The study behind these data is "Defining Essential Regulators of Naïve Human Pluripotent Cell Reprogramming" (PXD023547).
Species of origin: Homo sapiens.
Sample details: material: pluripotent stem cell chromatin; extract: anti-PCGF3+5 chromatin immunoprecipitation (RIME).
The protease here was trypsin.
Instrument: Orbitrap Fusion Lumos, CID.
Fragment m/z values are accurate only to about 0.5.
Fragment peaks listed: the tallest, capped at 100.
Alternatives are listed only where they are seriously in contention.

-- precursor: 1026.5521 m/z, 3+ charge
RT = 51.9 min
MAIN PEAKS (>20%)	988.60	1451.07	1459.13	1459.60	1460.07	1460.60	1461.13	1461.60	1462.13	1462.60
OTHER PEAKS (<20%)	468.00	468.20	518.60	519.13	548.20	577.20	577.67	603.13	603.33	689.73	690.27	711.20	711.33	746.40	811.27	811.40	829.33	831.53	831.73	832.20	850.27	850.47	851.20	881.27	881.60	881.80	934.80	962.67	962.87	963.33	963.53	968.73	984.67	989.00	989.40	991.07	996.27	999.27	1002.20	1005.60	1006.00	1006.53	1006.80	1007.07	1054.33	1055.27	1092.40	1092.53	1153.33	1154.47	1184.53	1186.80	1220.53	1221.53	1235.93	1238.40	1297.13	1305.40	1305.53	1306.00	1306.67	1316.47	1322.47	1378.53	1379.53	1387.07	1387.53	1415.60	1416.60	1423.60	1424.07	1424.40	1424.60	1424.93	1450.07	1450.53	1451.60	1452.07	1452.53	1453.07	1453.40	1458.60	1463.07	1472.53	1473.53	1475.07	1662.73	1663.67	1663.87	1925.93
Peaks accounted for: 468.20: b1 | 577.20: b7 2+ | 603.33: y5 | 689.73: y11 2+ | 711.33: b4 | 746.40: y12 2+ | 831.73: y14 2+ | 850.27: b12 2+ | 881.27: y15 2+ | 962.87: y16 2+ | 1054.33: b6 | 1055.27: b6 M+1 | 1092.40: y7 | 1153.33: b7 | 1154.47: b7 M+1 | 1184.53: y19 2+ | 1220.53: y9 | 1221.53: y9 M+1 | 1306.00: y22 2+ | 1316.47: b8 | 1378.53: y11 | 1379.53: y11 M+1 | 1387.53: b21 2+ or a9 | 1415.60: b9 | 1416.60: b9 M+1 | 1452.53: b22 2+ | 1472.53: b10 | 1662.73: y14 | 1663.67: y14 M+1
Proposed peptide: [TMTpro]-YGGETK[Glutaryl]VYVGNLGTGAGK[TMTpro]GELER (prob. 0.90)
Calculated mass: 3076.6326 Da
Precursor error: +0.6 ppm
Matched intensity: 25%
Bond coverage: 13 of 22
Source protein: Serine/arginine-rich splicing factor 7 (SRSF7, Q16629)
Location: 7-29
Species: Homo sapiens
Precursor neutral mass: 3076.634 Da
Residues whose order the peaks leave open: G2-E4, T5-K6, G13-T14, G15-A16, G17-K18, G19-E22